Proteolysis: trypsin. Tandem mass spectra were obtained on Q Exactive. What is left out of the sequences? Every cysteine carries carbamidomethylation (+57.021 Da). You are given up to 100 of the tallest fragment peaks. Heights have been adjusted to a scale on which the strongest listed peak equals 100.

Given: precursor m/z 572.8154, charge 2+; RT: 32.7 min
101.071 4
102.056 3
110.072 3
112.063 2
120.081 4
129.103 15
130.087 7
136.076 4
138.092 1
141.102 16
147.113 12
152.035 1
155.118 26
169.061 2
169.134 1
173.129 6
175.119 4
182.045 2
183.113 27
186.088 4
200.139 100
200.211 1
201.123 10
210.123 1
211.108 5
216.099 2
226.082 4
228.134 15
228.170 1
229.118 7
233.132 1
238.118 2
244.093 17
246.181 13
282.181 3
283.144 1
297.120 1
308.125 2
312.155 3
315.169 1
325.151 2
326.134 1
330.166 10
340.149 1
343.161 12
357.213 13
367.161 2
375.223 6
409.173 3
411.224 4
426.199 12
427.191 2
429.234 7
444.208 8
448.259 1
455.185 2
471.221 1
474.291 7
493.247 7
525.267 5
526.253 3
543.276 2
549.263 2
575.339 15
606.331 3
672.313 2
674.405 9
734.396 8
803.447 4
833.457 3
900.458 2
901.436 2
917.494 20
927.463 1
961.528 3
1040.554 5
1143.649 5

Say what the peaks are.
147.113 = y1; 246.181 = y2; 375.223 = y3; 474.291 = y4; 575.339 = y5; 674.405 = y6; 803.447 = y7; 917.494 = y8; 228.134 = b2; 471.221 = b4; 129.103 = y1-H2O; 130.087 = y1-NH3; 228.170 = y2-H2O; 357.213 = y3-H2O; 210.123 = b2-H2O; 211.108 = b2-NH3; 325.151 = b3-NH3; 200.139 = a2; 173.129 = int(VT-CO); 183.113 = int(VT-H2O); 201.123 = int(VT); 216.099 = int(NE-CO); 226.082 = int(NE-H2O); 229.118 = int(EV); 244.093 = int(NE); 312.155 = int(EVT-H2O); 330.166 = int(EVT); 343.161 = int(NEV); 429.234 = int(EVTV); 444.208 = int(NEVT); 102.056 = Imm-E

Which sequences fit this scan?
{"NINEVTVEVK": 0.99}
Likely also present: GQQVQIGGGFR, 2+, precursor 573.81. Ions: 175.119 = y1; 186.088 = b2; 493.247 = y5; 606.331 = y6; 734.396 = y7; 833.457 = y8